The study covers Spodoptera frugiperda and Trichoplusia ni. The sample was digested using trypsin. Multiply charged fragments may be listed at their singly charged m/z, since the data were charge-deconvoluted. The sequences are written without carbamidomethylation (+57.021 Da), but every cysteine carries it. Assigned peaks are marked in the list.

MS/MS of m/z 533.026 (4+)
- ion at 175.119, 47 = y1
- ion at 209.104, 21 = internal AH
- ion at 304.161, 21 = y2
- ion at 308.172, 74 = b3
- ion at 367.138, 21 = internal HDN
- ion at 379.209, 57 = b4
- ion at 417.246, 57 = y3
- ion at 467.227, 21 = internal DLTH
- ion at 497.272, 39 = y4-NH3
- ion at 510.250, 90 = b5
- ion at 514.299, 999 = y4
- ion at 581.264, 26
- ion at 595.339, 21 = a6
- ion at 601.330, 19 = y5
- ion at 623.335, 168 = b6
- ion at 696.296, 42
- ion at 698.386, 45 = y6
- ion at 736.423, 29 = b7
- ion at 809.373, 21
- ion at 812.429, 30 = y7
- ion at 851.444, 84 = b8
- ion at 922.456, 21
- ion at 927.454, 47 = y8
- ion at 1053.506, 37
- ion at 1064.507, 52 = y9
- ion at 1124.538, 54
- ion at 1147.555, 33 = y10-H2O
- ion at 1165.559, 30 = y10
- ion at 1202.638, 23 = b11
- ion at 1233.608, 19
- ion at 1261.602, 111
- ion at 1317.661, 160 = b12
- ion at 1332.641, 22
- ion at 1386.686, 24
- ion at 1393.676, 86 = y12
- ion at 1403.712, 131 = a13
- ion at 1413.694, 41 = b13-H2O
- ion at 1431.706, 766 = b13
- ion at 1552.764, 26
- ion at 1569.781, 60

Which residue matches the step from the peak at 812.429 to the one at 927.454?
A difference of 115.025 is observed; it matches aspartate (D), residue mass 115.027.

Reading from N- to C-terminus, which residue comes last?
R = arginine.

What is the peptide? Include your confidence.
  VAHAMLLDLTHDNPSPLER [99%]

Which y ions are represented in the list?
y1, y2, y3, y4, y5, y6, y7, y8, y9, y10 and y12.

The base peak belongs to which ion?
The peak at m/z 514.299 is assigned to y4, which represents the last 4 residues (PLER), charge 1+.

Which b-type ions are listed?
b3, b4, b5, b6, b7, b8, b11, b12 and b13.

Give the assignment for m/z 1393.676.
You are looking at y12 at m/z 1393.676, which corresponds to the last 12 residues (DLTHDNPSPLER), charge 1+.